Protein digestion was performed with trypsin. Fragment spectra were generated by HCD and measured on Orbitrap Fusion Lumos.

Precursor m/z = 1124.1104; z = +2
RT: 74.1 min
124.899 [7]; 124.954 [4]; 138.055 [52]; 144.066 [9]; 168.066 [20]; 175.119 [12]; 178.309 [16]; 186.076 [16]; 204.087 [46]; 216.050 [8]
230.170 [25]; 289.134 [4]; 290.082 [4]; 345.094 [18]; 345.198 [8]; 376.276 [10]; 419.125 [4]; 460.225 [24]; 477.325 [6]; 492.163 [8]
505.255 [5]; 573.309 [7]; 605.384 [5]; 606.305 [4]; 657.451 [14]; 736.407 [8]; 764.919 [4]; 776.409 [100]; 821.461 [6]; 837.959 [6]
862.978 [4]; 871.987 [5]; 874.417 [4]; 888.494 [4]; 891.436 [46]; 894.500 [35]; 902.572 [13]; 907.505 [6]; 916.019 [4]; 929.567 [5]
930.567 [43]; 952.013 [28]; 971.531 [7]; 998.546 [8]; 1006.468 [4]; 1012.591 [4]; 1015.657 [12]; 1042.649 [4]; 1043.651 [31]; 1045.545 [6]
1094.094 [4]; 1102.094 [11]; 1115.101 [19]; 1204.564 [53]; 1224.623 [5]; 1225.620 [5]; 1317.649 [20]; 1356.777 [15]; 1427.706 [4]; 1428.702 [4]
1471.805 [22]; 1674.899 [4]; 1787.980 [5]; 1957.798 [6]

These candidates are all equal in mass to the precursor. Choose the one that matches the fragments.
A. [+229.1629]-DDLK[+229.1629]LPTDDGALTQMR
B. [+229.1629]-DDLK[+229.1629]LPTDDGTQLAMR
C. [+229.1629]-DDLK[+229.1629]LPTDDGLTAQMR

The answer is C, [+229.1629]-DDLK[+229.1629]LPTDDGLTAQMR. The b and y ions that match come to 22 for A, 21 for B and 26 for C.

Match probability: 99%
Fragment ions:
y1	175.119
tag ion	230.170
y2-NH3	289.134
b1	345.198
b2	460.225
y4	505.255
b3	573.309
y5	606.305
b9++	736.407
b10++	764.919
y7	776.409
b11++	821.461
y13++	837.959
b12-H2O++	862.978
b12++	871.987
y8-NH3	874.417
y8	891.436
y14++	894.500
a4	902.572
b13++	907.505
b4	930.567
y15++	952.013
b14++	971.531
y9	1006.468
a5	1015.657
b5	1043.651
parent-H2O++	1115.101
y11	1204.564
y12	1317.649
b8	1356.777
b9	1471.805
y13	1674.899
y14	1787.980